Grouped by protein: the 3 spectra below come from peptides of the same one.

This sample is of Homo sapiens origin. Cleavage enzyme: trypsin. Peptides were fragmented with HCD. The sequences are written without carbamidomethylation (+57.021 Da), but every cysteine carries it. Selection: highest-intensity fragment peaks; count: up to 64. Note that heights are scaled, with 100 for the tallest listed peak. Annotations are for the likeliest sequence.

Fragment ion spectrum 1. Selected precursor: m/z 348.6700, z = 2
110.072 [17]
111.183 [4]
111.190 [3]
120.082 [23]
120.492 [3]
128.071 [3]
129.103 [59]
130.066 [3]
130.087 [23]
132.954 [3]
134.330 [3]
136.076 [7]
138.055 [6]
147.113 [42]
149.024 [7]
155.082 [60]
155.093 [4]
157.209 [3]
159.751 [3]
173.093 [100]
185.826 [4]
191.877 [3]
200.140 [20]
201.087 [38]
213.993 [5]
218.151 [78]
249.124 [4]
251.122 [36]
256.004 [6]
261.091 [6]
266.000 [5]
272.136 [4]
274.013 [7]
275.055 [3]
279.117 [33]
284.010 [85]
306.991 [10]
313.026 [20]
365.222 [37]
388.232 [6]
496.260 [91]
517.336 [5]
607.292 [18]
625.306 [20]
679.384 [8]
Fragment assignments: y1 147.113, y2 218.151, y3 365.222, y4 496.260, y5 625.306, b2 201.087, y1-H2O 129.103, y1-NH3 130.087, y2-H2O 200.140, y5-H2O 607.292, a2 173.093, internal MF-CO 251.122, internal EM 261.091, internal MF 279.117, F immonium 120.082
Possible identities:
1) AEMFAK (90%)

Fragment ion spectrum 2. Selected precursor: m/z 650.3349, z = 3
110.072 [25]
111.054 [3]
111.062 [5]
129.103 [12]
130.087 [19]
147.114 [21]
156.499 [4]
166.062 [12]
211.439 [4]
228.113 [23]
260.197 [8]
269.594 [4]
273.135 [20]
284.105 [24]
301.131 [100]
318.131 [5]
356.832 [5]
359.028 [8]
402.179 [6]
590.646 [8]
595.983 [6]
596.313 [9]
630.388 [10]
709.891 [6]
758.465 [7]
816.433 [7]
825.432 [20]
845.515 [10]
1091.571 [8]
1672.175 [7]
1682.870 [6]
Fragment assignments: y1 147.114, y2 260.197, y5 630.388, y7 845.515, y12²⁺ 709.891, y15³⁺ 595.983, b2 301.131, b3 402.179, y1-H2O 129.103, y1-NH3 130.087, a2 273.135, internal TES 318.131, H immonium 110.072, y15³⁺ iso1 596.313
Possible identities:
1) YHTESLQNMSKQELIK (99%)

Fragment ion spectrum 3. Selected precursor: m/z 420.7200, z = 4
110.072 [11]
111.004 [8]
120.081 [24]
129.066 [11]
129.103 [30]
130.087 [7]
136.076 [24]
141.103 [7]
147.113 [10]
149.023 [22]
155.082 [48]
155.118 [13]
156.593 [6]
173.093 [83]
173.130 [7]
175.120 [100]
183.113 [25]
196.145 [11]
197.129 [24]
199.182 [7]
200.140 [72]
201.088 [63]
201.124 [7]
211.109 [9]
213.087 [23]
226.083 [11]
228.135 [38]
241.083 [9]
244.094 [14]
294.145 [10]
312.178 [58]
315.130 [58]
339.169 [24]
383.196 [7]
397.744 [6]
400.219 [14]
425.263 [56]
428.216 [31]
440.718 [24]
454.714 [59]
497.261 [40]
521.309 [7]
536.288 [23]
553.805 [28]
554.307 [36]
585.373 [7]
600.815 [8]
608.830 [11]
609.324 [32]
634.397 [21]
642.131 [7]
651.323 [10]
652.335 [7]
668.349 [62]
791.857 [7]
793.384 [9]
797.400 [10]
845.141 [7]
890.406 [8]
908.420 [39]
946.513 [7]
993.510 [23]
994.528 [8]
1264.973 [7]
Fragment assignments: y1 175.120, y2 312.178, y2²⁺ 156.593, y3 425.263, y4 554.307, y5 668.349, y6 797.400, b2 201.088, b3 315.130, b4 428.216, y5-NH3 651.323, y7-H2O²⁺ 440.718, y8-H2O 993.510, y8-H2O²⁺ 497.261, y9-H2O²⁺ 553.805, b6-NH3 652.335, b9-H2O 994.528, a2 173.093, a4 400.219, internal NL-CO 200.140, internal EN-H2O 226.083, internal NL 228.135, internal EN 244.094, H immonium 110.072
Possible identities:
1) AENLQLLTENELHR (90%)

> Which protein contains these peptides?
Protein HEXIM1 (HEXIM1, O94992).

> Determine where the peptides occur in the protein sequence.
AEMFAK (191-196), YHTESLQNMSKQELIK (274-289), AENLQLLTENELHR (334-347).

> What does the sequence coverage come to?
36 of 359 residues; coverage 10%.